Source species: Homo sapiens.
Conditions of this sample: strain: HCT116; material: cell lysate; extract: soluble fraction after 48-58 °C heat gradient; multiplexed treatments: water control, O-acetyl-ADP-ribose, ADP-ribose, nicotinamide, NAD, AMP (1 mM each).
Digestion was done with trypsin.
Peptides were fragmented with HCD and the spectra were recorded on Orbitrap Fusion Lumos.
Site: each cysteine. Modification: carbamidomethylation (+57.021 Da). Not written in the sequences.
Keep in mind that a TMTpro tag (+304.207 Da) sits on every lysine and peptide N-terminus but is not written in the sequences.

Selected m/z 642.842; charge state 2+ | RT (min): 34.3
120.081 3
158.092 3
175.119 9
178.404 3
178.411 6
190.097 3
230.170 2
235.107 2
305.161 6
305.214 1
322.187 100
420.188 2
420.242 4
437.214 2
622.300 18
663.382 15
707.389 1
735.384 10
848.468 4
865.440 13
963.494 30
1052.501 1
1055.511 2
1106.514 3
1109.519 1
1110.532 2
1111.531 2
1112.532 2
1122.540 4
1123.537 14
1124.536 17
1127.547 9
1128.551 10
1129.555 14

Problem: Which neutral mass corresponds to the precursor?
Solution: It comes to 1283.669 Da, via (m/z − 1.00728) × 2.

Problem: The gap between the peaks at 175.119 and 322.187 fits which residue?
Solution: The interval measures 147.068 and matches phenylalanine (F), residue mass 147.068.

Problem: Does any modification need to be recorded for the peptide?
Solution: No, none.

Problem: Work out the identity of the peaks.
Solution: 120.081 (F immonium) | 158.092 (y1-NH3) | 175.119 (y1) | 305.161 (y2-NH3) | 305.214 (whole tag) | 322.187 (y2) | 420.188 (y3-NH3) | 420.242 (b1) | 437.214 (y3) | 622.300 (b3) | 663.382 (y5) | 707.389 (a4) | 735.384 (b4) | 848.468 (b5) | 865.440 (y7) | 963.494 (b6)

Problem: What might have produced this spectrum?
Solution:
- DSDIIDFR: near certain

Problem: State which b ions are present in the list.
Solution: b1, b3, b4, b5 and b6.

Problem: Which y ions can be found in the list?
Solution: y1, y2, y3, y5 and y7.